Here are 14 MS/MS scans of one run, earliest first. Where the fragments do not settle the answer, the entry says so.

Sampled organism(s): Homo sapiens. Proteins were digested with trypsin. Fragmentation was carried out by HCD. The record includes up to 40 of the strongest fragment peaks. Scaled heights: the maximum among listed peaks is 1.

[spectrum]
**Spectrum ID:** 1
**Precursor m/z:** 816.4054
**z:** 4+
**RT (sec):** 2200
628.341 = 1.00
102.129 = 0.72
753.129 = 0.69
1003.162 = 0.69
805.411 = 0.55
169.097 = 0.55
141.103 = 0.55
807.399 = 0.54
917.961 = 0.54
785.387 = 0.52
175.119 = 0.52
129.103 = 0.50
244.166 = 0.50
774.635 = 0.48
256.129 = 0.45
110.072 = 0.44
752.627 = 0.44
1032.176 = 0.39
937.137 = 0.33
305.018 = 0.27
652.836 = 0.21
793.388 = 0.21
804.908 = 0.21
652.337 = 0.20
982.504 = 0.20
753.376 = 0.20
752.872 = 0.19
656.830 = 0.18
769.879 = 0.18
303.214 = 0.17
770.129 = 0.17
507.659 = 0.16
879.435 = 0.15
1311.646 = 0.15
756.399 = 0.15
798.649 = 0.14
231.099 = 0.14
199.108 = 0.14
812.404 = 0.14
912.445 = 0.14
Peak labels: 175.119 y1 +R; 628.341 y6; 756.399 y7 +Q; 1311.646 y12; 804.908 y15++ +PLS; 917.961 y17++ +PE; 937.137 y27+++; 1003.162 y29+++ +PT; 752.627 y29++++; 1032.176 y30+++ +S; 798.649 y31++++ +P; 169.097 b2 +AP; 256.129 b3 +S; 141.103 a2; 199.108 PT internal; 110.072 imm. H; 752.872 y29++++ 13C
Best candidate: APSPTSSAGEEGTKKPEPLSPASYHQPEGVAR
Conf.: 90%
Monoisotopic mass: 3261.5902 Da
Precursor error: +0.7 ppm
Cleavages seen: 10 of 31

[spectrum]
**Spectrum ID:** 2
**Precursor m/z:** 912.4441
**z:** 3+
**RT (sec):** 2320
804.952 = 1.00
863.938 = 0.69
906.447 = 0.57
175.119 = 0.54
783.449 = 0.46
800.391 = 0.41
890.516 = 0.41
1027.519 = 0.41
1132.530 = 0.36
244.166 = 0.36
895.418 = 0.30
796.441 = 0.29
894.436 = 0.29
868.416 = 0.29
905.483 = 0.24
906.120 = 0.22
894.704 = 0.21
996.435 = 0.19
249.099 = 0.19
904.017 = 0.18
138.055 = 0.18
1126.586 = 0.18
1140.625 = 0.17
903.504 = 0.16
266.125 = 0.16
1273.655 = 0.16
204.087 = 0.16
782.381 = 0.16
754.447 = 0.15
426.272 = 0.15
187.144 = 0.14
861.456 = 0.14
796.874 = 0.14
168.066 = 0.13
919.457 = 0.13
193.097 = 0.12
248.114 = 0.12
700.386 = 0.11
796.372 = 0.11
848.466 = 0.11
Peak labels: 800.391 y8; 1027.519 y11 +GGL; 1126.586 y12 +V; 1273.655 y13 +F; 861.456 y17++; 266.125 b2 +QH; 782.381 y8-H2O; 248.114 b2-H2O; 249.099 b2-NH3; 996.435 b9-H2O; 796.372 b14-H2O++; 796.874 b14-NH3++; 906.447 precursor-H2O+++
Best candidate: QHQGAEHPQ[Deamidated]PHTLFVGGLPASSHSSK
Conf.: 25%
Could also be: QHQ[Deamidated]GAEHPQPHTLFVGGLPASSHSSK (prob. 25%); QHQGAEHPQPHTLFVGGLPASSHSSK picked at isotope +1 (prob. 10%)

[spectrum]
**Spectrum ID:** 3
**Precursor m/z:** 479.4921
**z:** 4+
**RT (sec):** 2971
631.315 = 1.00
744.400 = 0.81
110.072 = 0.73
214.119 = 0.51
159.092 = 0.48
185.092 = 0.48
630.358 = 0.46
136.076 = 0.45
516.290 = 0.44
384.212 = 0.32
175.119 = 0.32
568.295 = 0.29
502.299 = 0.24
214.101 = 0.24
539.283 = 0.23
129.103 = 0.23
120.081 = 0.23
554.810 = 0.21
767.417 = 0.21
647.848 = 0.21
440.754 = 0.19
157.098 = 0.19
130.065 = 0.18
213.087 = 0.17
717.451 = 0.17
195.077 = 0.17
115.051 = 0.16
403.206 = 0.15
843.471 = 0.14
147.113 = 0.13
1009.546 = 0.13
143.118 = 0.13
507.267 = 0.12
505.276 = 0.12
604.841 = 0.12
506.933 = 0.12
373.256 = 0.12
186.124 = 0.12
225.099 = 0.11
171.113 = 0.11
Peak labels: 175.119 y1 +R; 373.256 y3 +VV; 502.299 y4 +E; 630.358 y5 +Q; 767.417 y6 +H; 384.212 y6++; 440.754 y7++ +I; 1009.546 y8 +E; 505.276 y8++; 554.810 y9++ +V; 647.848 y10++ +W; 506.933 y12+++ +SH; 539.283 y13+++ +P; 568.295 y14+++ +S; 213.087 b2 +DP; 195.077 b2-H2O; 185.092 a2; 225.099 SH internal; 110.072 imm. H; 159.092 imm. W; 507.267 y12+++ 13C
Best candidate: DPSPSHWVEIHQEVVR
Conf.: 99%
Monoisotopic mass: 1913.9384 Da
Precursor error: +0.5 ppm
Cleavages seen: 12 of 15

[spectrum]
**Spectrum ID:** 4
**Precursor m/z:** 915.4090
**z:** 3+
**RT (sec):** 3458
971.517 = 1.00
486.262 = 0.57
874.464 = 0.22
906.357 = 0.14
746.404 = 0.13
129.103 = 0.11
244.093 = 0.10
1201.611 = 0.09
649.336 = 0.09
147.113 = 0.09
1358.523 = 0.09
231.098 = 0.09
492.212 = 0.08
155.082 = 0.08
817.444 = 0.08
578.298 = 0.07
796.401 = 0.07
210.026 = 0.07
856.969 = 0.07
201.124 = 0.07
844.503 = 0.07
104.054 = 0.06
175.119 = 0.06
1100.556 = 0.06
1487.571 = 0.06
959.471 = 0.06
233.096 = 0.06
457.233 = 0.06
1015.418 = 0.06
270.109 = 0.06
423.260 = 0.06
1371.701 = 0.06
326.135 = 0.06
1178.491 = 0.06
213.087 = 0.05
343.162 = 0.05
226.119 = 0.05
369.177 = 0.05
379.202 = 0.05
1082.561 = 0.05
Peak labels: 147.113 y1 +K; 746.404 y8; 817.444 y9 +A; 874.464 y10 +G; 971.517 y11 +P; 486.262 y11++; 1100.556 y12 +E; 1201.611 y13 +T; 129.103 y1-H2O; 155.082 PG internal; 201.124 VT internal; 213.087 TE-H2O internal; 226.119 PGA internal; 231.098 TE internal; 343.162 DVAG internal; 104.054 imm. M
Best candidate: [Acetyl]-MTEEPLM[Oxidation]C[Carbamidomethyl]AYC[Carbamidomethyl]VTEPGAGSDVAGIK
Conf.: 60%
Could also be: [Acetyl]-M[Oxidation]TEEPLMC[Carbamidomethyl]AYC[Carbamidomethyl]VTEPGAGSDVAGIK (prob. 30%)
Localization is not certain.

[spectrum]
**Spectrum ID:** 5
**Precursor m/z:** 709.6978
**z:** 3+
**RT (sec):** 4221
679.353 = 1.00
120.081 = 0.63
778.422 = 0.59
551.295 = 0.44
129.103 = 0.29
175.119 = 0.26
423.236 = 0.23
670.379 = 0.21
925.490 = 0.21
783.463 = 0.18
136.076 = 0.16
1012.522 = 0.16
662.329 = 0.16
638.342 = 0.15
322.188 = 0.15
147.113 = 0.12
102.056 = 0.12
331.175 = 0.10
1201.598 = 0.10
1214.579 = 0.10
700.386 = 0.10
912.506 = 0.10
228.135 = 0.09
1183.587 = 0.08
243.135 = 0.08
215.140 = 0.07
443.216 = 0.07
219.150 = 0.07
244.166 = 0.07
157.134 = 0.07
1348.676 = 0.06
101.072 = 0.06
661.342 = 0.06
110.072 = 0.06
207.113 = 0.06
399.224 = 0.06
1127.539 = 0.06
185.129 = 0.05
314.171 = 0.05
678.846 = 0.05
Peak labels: 175.119 y1 +R; 322.188 y2 +F; 423.236 y3 +T; 551.295 y4 +Q; 679.353 y5 +Q; 778.422 y6 +V; 925.490 y7 +F; 1012.522 y8 +S; 1214.579 y10 +SD; 670.379 b6; 783.463 b7 +I; 912.506 b8 +E; 1201.598 b11 +SDS; 1348.676 b12 +F; 661.342 y5-H2O; 662.329 y5-NH3; 331.175 y5-H2O++; 1183.587 b11-H2O; 157.134 AI-CO internal; 185.129 AI internal; 215.140 EI-CO internal; 228.135 VQ internal; 243.135 EI internal; 314.171 IEA internal; 443.216 EIEA internal; 101.072 imm. Q; 102.056 imm. E; 120.081 imm. F
Best candidate: VKEIEAIESDSFVQQTFR picked at isotope +1
Conf.: 90%
Monoisotopic mass: 2125.0691 Da
Cleavages seen: 11 of 17

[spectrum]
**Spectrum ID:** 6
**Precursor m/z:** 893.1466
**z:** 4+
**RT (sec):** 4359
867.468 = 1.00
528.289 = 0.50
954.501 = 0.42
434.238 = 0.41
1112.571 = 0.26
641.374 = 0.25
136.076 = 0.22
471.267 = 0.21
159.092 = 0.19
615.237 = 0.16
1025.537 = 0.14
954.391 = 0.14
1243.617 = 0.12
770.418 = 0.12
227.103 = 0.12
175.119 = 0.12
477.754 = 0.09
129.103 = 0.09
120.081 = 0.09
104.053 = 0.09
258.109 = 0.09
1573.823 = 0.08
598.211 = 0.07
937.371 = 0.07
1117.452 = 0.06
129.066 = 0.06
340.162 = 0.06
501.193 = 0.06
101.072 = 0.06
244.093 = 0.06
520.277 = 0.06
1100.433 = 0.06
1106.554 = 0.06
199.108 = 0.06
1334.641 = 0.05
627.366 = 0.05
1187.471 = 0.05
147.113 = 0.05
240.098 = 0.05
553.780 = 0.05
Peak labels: 175.119 y1 +R; 471.267 y4 +PAQ; 528.289 y5 +G; 641.374 y6 +L; 770.418 y7 +E; 867.468 y8 +P; 434.238 y8++; 954.501 y9 +S; 477.754 y9++; 1025.537 y10 +A; 1112.571 y11 +S; 1243.617 y12 +M; 129.066 b2 +GA; 258.109 b3 +E; 501.193 b5 +QD; 615.237 b6 +N; 954.391 b9 +PNQ; 1117.452 b10 +Y; 240.098 b3-H2O; 598.211 b6-NH3; 937.371 b9-NH3; 1100.433 b10-NH3; 1187.471 b11-NH3; 101.072 a2; 199.108 PE-CO internal; 227.103 PE internal; 244.093 QD internal; 340.162 PNQ internal; 104.053 imm. M; 136.076 imm. Y; 159.092 imm. W
Best candidate: GAEQDNPNQYSWGENYAGSSGLMSASPELGPAQR picked at isotope +1
Conf.: 80%
Could also be: GAEQDNPNQYSWGEN[Deamidated]YAGSSGLMSASPELGPAQR (prob. 10%)
Deamidation and a 13C precursor both add about 1 Da.

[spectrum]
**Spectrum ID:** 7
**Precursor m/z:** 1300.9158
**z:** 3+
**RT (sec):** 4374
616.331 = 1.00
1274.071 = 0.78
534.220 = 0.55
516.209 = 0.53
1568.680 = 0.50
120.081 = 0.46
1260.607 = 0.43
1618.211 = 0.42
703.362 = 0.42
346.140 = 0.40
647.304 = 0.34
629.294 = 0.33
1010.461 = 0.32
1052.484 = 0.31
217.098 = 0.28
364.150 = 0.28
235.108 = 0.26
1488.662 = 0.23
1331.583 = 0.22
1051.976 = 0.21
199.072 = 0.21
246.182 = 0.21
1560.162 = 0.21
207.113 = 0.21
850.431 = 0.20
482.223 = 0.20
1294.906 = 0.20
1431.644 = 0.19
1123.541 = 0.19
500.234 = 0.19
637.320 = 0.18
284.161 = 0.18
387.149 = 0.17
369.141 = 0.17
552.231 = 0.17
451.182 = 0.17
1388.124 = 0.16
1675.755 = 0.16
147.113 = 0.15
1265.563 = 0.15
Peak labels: 147.113 y1 +K; 246.182 y2 +V; 616.331 y6; 703.362 y7 +S; 850.431 y8 +F; 1010.461 y9 +C[Carbamidomethyl]; 1123.541 y10 +L; 1260.607 y11 +H; 1051.976 y18++; 1274.071 y22++; 1331.583 y23++ +D; 1388.124 y24++ +L; 1431.644 y25++ +S; 1488.662 y26++ +N; 1568.680 y27++ +C[Carbamidomethyl]; 1618.211 y28++ +V; 235.108 b2 +FS; 364.150 b3 +E; 451.182 b4 +S; 552.231 b5 +T; 1265.563 y22-NH3++; 1560.162 y27-NH3++; 217.098 b2-H2O; 346.140 b3-H2O; 534.220 b5-H2O; 647.304 b6-H2O; 207.113 a2; 1294.906 precursor-NH3+++; 120.081 imm. F; 1052.484 y18++ 13C
Best candidate: FSESTIVC[Carbamidomethyl]NSLDGSNWGQEQREDHLC[Carbamidomethyl]FSPGSEVK picked at isotope +1
Conf.: 90%
Monoisotopic mass: 3898.7163 Da
Cleavages seen: 20 of 33

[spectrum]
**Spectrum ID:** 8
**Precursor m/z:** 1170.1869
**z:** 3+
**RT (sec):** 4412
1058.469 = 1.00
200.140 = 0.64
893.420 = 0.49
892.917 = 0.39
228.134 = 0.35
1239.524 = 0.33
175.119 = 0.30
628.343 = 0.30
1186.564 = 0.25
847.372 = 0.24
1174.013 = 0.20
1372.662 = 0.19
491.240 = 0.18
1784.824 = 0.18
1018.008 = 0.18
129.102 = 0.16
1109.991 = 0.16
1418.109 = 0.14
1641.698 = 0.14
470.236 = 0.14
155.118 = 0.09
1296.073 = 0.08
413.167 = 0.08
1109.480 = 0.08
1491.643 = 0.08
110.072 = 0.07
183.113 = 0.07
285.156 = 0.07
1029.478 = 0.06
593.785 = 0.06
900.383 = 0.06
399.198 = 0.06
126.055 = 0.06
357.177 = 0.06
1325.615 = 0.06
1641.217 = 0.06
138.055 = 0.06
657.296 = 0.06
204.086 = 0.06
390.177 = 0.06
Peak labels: 175.119 y1 +R; 491.240 y4 +MNA; 847.372 y8; 1058.469 y10 +PN; 1186.564 y11 +K; 593.785 y11++; 1372.662 y13 +SV; 1784.824 y17; 892.917 y17++; 1029.478 y19++ +C[Carbamidomethyl]L; 1109.480 y20++ +C[Carbamidomethyl]; 1174.013 y21++ +E; 1239.524 y22++ +M; 1296.073 y23++ +I; 228.134 b2 +NI; 285.156 b3 +G; 399.198 b4 +N; 470.236 b5 +A; 657.296 b7-NH3; 900.383 b9-NH3; 200.140 a2; 357.177 NEI internal; 390.177 NAGF internal; 413.167 PAED internal; 893.420 y17++ 13C; 1109.991 y20++ 13C
Best candidate: NIGNAGFNEIMEC[Carbamidomethyl]C[Carbamidomethyl]LPAEDSVKPNPGSDMNAR picked at isotope +1
Conf.: 70%
Could also be: NIGNAGFN[Deamidated]EIMEC[Carbamidomethyl]C[Carbamidomethyl]LPAEDSVKPNPGSDMNAR (prob. 20%)

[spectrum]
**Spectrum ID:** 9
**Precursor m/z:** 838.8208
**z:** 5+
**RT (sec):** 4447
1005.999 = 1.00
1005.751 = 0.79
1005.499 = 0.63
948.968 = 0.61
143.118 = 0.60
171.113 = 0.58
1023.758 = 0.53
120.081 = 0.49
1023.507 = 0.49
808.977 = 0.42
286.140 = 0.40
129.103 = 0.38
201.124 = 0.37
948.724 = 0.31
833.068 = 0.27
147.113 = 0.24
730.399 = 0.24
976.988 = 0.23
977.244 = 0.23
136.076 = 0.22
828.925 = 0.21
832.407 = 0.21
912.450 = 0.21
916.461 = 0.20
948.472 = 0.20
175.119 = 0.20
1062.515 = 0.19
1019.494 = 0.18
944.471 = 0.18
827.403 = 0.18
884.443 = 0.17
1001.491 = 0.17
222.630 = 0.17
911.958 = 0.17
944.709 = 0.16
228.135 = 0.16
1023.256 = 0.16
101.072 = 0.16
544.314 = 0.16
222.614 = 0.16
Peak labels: 147.113 y1 +K; 827.403 y14++; 171.113 b2 +VA; 286.140 b3 +D; 129.103 y1-H2O; 1019.494 y9-H2O; 143.118 a2; 101.072 imm. Q; 120.081 imm. F
Best candidate: VADLEQENALLKDEKEQLNNQILC[Carbamidomethyl]QSKDEFAQNSVK picked at isotope +1
Conf.: 45%

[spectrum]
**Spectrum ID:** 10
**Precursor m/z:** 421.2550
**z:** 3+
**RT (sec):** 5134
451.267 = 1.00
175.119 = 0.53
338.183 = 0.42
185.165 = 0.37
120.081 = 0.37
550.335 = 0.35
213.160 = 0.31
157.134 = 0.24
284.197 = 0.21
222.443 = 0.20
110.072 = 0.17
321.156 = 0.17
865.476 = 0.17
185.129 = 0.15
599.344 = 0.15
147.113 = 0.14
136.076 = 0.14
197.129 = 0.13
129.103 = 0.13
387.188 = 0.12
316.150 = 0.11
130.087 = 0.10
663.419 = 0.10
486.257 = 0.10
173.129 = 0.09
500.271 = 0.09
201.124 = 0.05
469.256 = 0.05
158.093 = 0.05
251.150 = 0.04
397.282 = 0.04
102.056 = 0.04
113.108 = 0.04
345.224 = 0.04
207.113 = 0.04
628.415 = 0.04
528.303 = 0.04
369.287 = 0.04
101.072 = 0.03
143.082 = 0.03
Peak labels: 175.119 y1 +R; 338.183 y2 +Y; 451.267 y3 +I; 550.335 y4 +V; 663.419 y5 +L; 865.476 y7 +SD; 213.160 b2 +VL; 284.197 b3 +A; 397.282 b4 +I; 599.344 b6 +SD; 158.093 y1-NH3; 321.156 y2-NH3; 185.165 a2; 369.287 a4; 157.134 LA-CO internal; 173.129 IS-CO internal; 185.129 LA internal; 201.124 IS internal; 316.150 ISD internal; 387.188 AISD internal; 136.076 imm. Y
Best candidate: VLAISDLVIYR
Conf.: 99%
Monoisotopic mass: 1260.7442 Da
Precursor error: -0.8 ppm
Cleavages seen: 8 of 10

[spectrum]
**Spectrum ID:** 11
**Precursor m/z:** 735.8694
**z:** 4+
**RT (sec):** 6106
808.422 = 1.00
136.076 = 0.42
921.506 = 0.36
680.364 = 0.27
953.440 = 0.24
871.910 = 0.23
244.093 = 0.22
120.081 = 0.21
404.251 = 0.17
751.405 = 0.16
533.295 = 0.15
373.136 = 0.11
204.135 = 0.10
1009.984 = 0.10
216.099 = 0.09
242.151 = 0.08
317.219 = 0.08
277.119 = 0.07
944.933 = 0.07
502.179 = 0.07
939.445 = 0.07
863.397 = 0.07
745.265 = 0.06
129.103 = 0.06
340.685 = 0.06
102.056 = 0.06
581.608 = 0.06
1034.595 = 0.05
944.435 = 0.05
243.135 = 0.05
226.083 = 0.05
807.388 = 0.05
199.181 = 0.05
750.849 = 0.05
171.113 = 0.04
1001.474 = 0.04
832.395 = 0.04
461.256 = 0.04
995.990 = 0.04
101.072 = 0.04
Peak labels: 204.135 y2 +GK; 317.219 y3 +L; 404.251 y4 +S; 533.295 y5 +E; 680.364 y6 +F; 340.685 y6++; 751.405 y7 +A; 808.422 y8 +G; 921.506 y9 +L; 461.256 y9++; 1034.595 y10 +L; 244.093 b2 +NE; 373.136 b3 +E; 502.179 b4 +E; 745.265 b6 +NE; 750.849 b12++; 807.388 b13++ +L; 871.910 b14++ +E; 581.608 b14+++; 953.440 b15++ +Y; 1009.984 b16++ +L; 129.103 y1-H2O; 226.083 b2-H2O; 863.397 b14-NH3++; 944.435 b15-H2O++; 944.933 b15-NH3++; 1001.474 b16-NH3++; 216.099 a2; 171.113 LG internal; 242.151 LQ internal; 243.135 EL internal; 277.119 FE internal; 101.072 imm. Q; 102.056 imm. E; 120.081 imm. F; 136.076 imm. Y
Best candidate: NEEENEKEKELQLEYLLGAFESLGK picked at isotope +1
Conf.: 90%
Monoisotopic mass: 2938.4448 Da
Cleavages seen: 16 of 24

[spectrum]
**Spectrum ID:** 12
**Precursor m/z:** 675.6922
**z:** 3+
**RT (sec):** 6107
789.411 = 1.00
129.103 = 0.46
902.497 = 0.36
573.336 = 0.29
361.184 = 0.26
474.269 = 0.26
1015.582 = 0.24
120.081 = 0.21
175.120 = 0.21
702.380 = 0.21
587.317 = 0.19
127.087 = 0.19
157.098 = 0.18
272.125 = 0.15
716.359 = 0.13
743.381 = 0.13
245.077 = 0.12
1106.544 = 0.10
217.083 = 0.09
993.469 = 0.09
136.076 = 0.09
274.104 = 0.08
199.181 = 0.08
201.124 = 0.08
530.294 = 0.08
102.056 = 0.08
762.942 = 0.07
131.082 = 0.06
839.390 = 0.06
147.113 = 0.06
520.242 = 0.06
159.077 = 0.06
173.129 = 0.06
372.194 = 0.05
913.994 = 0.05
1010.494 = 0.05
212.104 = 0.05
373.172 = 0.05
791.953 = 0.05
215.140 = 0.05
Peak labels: 175.120 y1 +R; 361.184 y3 +GE; 474.269 y4 +I; 573.336 y5 +V; 702.380 y6 +E; 789.411 y7 +S; 902.497 y8 +I; 1015.582 y9 +L; 762.942 y14++; 1010.494 b10; 993.469 b10-NH3; 1106.544 b11-NH3; 173.129 IS-CO internal; 201.124 IS internal; 212.104 PN internal; 217.083 SE internal; 245.077 DE internal; 102.056 imm. E
Best candidate: [Carbamyl]-GVDEGPNGLKLISEVIGER
Conf.: 80%
Could also be: GVDEGPNGLK[Carbamyl]LISEVIGER (prob. 20%)
Localization is not certain.

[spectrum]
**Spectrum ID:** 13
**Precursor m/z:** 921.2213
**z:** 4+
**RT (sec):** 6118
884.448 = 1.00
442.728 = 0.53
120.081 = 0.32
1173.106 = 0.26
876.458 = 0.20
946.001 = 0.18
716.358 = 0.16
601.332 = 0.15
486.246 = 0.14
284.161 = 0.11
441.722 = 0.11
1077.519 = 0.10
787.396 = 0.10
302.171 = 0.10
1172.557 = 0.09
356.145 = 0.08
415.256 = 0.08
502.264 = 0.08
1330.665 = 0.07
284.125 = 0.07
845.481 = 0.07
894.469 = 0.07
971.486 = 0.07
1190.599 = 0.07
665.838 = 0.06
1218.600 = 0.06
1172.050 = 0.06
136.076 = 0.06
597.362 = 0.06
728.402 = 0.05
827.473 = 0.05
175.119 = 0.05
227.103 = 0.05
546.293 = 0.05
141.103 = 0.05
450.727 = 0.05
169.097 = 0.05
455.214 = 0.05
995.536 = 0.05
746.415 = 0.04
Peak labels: 175.119 y1 +R; 502.264 y4 +TPE; 601.332 y5 +V; 716.358 y6 +D; 787.396 y7 +A; 884.448 y8 +P; 442.728 y8++; 946.001 y17++; 995.536 y18++ +V; 1173.106 y21++ +PEE; 302.171 b3 +TSL; 415.256 b4 +I; 546.293 b5 +M; 746.415 b7 +SL; 845.481 b8 +V; 1190.599 b11 +SEE; 284.161 b3-H2O; 728.402 b7-H2O; 827.473 b8-H2O; 141.103 PA-CO internal; 169.097 PA internal; 227.103 PE internal; 284.125 PAD internal; 356.145 PEE internal; 455.214 PEEV internal; 120.081 imm. F
Best candidate: TSLIMSLVSEEFPEEVPPRAEEITIPADVTPER
Conf.: 90%
Monoisotopic mass: 3680.8495 Da
Precursor error: +1.8 ppm
Cleavages seen: 15 of 32

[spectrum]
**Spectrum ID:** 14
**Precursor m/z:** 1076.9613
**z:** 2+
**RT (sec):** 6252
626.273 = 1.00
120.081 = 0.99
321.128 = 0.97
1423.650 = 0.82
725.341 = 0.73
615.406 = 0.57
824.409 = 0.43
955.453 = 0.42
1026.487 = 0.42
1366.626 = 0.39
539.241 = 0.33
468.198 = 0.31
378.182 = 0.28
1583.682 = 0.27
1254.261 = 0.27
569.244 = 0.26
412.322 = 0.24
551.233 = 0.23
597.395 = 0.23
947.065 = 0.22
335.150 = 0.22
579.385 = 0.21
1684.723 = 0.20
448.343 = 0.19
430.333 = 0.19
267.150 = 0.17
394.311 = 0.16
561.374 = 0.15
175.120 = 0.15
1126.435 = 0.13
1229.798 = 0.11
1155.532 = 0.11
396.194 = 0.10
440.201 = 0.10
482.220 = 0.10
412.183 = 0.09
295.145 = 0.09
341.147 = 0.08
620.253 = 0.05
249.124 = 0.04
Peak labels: 175.120 y1 +R; 335.150 y2 +C[Carbamidomethyl]; 482.220 y3 +F; 539.241 y4 +G; 626.273 y5 +S; 725.341 y6 +V; 824.409 y7 +V; 955.453 y8 +M; 1026.487 y9 +A; 1155.532 y10 +E; 1366.626 y12 +PN; 1423.650 y13 +G; 1583.682 y14 +C[Carbamidomethyl]; 1684.723 y15 +T; 249.124 FT internal; 267.150 FF-CO internal; 295.145 FF internal; 341.147 PNE internal; 378.182 FFT-H2O internal; 396.194 FFT internal; 412.183 PNEA internal; 120.081 imm. F
Best candidate: [Carbamyl]-MFFTC[Carbamidomethyl]GPNEAMVVSGFC[Carbamidomethyl]R
Conf.: 99%
Monoisotopic mass: 2151.8999 Da
Precursor error: +3.8 ppm
Cleavages seen: 14 of 17